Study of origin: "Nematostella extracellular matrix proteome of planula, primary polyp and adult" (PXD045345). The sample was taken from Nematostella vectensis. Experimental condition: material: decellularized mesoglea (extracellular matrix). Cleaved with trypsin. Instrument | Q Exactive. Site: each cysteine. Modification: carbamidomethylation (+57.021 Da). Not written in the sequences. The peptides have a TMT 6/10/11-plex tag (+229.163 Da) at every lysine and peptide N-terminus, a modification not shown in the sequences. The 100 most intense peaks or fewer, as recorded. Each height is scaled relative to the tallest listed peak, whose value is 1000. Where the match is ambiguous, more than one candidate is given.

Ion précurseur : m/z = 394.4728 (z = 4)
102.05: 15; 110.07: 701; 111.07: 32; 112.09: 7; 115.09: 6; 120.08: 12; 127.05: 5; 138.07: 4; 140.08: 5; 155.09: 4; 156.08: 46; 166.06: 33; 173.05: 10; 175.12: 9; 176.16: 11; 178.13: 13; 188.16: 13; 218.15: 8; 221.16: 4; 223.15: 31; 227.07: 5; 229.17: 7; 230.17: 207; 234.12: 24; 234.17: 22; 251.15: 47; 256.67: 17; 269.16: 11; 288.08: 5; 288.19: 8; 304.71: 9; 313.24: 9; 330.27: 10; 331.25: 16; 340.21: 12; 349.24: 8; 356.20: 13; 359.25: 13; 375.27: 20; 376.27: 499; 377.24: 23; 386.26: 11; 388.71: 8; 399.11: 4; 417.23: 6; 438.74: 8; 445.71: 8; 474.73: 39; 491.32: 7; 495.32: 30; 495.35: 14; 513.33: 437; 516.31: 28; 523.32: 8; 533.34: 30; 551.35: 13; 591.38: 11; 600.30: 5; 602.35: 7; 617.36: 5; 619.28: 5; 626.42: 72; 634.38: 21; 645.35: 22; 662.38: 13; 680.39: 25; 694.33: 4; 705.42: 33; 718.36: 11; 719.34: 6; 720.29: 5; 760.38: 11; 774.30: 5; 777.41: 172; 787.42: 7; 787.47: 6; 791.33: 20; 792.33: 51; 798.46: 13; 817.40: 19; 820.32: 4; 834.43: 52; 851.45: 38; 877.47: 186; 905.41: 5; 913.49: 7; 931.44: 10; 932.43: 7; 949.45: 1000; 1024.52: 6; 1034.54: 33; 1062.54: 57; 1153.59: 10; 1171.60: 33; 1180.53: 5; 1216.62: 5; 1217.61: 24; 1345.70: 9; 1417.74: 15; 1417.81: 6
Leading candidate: FREDGDLHK (confidence 0.99)
PTMs: only the fixed ones | Formula: C64[13C]8H113N17[15N]2O20 | Monoisotopic mass: 1573.8618 Da | Backbone bonds with an ion: 8 of 8 | Protein: DUF3456 domain-containing protein (NEMVEDRAFT_v1g240423, A7RSQ2)
Ions assigned:
m/z 376.27: y1
m/z 513.33: y2
m/z 626.42: y3
m/z 798.46: y5
m/z 913.49: y6
m/z 377.24: b1
m/z 533.34: b2
m/z 662.38: b3
m/z 777.41: b4
m/z 834.43: b5
m/z 949.45: b6
m/z 1062.54: b7
m/z 600.30: b8^2
m/z 359.25: y1-NH3
m/z 495.32: y2-H2O
m/z 1024.52: y7-H2O
m/z 516.31: b2-NH3
m/z 645.35: b3-NH3
m/z 760.38: b4-NH3
m/z 817.40: b5-NH3
m/z 931.44: b6-H2O
m/z 932.43: b6-NH3
m/z 349.24: a1
m/z 634.38: a3
m/z 1034.54: a7
m/z 173.05: DG internal
m/z 223.15: LH-CO internal
m/z 251.15: LH internal
m/z 288.08: DGD internal
m/z 102.05: Imm-E
m/z 110.07: Imm-H
m/z 112.09: Imm-R-NH3
m/z 120.08: Imm-F
m/z 230.17: intact tag
m/z 111.07: Imm-H 13C